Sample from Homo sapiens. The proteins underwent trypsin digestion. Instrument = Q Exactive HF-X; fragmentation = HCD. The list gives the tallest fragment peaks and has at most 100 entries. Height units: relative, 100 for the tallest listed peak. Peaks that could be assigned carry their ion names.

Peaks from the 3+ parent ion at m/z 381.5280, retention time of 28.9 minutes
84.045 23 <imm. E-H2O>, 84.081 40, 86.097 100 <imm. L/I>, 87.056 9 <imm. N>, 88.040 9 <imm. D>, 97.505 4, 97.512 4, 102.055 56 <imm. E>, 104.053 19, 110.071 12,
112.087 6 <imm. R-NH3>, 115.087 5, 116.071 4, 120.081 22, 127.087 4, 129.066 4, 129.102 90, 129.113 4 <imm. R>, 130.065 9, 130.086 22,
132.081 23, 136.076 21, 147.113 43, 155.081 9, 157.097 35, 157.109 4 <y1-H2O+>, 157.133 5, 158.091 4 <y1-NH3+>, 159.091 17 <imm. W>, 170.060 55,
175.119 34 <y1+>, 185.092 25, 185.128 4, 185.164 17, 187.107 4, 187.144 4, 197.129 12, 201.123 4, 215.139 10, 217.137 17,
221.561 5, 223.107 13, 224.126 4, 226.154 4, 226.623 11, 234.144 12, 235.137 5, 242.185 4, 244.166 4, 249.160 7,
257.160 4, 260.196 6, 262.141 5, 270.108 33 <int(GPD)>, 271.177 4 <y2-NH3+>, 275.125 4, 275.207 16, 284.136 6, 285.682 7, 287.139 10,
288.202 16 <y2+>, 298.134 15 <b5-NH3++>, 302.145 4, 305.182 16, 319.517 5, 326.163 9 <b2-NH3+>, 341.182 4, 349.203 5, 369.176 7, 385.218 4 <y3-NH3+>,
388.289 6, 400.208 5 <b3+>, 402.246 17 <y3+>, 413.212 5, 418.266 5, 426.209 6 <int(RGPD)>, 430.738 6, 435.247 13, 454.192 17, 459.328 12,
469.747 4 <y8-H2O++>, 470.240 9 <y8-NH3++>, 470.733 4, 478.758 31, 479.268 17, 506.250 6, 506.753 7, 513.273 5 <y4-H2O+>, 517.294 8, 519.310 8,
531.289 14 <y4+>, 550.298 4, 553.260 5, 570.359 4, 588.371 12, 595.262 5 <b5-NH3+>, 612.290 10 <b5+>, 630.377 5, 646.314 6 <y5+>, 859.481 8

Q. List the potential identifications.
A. WRGPDENIR (secure, 99%)

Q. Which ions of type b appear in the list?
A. b3 and b5.

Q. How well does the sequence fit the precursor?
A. Calculated m/z: 381.5282; error: -0.6 ppm.

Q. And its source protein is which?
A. tRNA (guanine(10)-N(2))-methyltransferase TRMT11 (TRMT11, Q7Z4G4), residues 263 to 271.

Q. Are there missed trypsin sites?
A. 1 left uncut: after R2.